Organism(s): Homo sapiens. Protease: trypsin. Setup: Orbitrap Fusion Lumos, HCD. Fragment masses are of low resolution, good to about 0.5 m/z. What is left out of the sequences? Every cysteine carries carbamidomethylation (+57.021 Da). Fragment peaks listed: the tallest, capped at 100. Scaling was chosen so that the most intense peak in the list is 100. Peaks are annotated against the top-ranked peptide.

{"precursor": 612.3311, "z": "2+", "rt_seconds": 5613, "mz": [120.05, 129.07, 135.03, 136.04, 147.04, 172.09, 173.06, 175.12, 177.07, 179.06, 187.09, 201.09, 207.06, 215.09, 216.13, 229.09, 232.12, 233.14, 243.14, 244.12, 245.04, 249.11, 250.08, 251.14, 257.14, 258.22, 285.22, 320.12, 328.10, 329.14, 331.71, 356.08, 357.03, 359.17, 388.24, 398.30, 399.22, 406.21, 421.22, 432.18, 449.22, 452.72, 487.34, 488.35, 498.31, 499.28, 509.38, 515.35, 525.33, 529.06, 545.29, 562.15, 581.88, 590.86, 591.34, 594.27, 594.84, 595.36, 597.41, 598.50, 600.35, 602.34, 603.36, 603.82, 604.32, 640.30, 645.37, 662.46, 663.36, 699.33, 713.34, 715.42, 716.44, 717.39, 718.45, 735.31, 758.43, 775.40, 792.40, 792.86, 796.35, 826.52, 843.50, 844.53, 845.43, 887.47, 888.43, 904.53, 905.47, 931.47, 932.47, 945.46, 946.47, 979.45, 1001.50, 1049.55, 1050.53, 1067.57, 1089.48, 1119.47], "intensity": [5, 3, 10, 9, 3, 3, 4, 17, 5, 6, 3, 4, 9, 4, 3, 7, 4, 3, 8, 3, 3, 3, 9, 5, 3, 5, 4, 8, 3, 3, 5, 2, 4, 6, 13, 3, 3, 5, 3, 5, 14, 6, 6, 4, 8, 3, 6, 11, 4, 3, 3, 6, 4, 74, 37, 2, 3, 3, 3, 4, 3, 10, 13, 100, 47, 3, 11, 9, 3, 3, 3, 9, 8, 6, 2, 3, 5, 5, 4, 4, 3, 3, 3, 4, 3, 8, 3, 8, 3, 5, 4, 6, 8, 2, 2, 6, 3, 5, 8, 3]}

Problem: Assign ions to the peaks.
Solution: 120.05 -> Imm-F; 136.04 -> Imm-Y; 175.12 -> y1; 179.06 -> a1; 207.06 -> b1; 320.12 -> b2; 388.24 -> y6^2; 421.22 -> a3; 449.22 -> b3; 498.31 -> y4-NH3; 499.28 -> y4-NH3 13C; 515.35 -> y4; 603.82 -> precursor-H2O^2; 604.32 -> precursor-NH3^2; 645.37 -> y5-NH3; 662.46 -> y5; 663.36 -> y5 13C; 758.43 -> y6-NH3; 775.40 -> y6; 887.47 -> y7-NH3; 888.43 -> y7-NH3 13C; 904.53 -> y7; 905.47 -> y7 13C; 1049.55 -> b8; 1050.53 -> b8 13C

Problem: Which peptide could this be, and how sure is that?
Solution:
  [Carbamyl]-YIEIFPSRR 85%

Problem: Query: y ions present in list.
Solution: y1, y4, y5, y6 and y7.